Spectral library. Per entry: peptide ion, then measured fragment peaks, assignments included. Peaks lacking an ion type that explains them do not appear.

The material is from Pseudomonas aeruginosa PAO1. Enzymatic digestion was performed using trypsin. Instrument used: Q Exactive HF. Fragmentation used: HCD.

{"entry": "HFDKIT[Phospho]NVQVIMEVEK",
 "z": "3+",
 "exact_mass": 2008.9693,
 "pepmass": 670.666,
 "mz": [110.071,120.081,129.102,130.086,147.113,257.139,258.144,276.155,285.134,362.692,375.224,469.247,518.235,533.277,582.265,582.814,631.800,635.306,638.004,664.987,748.390,847.459,887.973,888.475,936.963,958.492,975.517],
 "ab": [63,10,22,12,27,11,16,16,19,10,14,35,10,19,15,14,13,28,100,12,48,56,11,13,10,14,49],
 "ion": ["imm(H)","imm(F)","y1-H2O","y1-NH3","y1","a2","y2-H2O","y2","b2","b6-H3PO4++","y3","b8-H3PO4++","b8++","b9-H3PO4++","b9++","b10-H3PO4++","b10++","y5","precursor-H3PO4+++","precursor-NH3+++","y6","y7","y15-H3PO4++","y15-H3PO4++ 13C","y15++","y8-NH3","y8"]}
ID confidence: confident, 99%

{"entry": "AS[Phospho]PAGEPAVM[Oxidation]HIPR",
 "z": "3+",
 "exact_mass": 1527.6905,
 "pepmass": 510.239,
 "mz": [110.071,141.066,169.097,175.119,238.118,239.042,272.171,335.178,355.162,385.256,430.892,436.758,468.757,477.578,495.219,522.314,529.791,561.789,565.309,597.308,605.351,645.835,663.307,669.351,762.381,936.508],
 "ab": [11,13,9,9,9,10,34,10,11,13,40,21,92,100,20,30,12,51,16,59,13,12,22,19,9,24],
 "ion": ["imm(H)","b2-H3PO4","internal PA","y1","b3-H3PO4","b2","y2","y5++","internal PAGE","y3","y12+++","y8-CH4SO++","y8++","precursor-H3PO4+++","b6-H3PO4","y4","y10-CH4SO++","y10++","y11-CH4SO++","y11++","y5-CH4SO","y12++","b8-H3PO4","y5","b9-H3PO4","y8"]}
ID confidence: confident, 99%